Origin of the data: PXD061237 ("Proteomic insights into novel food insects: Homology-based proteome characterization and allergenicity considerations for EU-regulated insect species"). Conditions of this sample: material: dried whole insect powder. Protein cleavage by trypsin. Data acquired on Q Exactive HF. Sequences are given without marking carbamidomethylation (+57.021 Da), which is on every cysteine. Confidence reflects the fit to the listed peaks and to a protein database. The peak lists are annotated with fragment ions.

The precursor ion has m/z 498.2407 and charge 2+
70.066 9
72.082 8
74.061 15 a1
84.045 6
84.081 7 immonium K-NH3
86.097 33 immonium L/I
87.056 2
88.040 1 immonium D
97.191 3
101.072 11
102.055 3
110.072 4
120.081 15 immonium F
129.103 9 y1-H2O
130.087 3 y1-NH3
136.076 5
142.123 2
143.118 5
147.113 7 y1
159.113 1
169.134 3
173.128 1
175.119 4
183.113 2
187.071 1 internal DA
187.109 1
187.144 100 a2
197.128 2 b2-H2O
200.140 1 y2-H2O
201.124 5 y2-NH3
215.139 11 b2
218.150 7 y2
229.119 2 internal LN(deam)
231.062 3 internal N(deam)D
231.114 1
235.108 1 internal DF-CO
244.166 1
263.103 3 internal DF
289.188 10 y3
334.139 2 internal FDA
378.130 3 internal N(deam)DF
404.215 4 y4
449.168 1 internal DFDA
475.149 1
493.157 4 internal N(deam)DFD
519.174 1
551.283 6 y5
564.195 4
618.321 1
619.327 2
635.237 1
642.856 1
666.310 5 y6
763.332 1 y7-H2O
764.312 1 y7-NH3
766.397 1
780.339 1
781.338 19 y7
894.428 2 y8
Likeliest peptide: TLN(deam)DFDAAK
Confidence: 0.99
Mods: deamidation on N3; Calculated monoisotopic mass: 994.4607 Da; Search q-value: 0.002; Residues the ladder does not order: none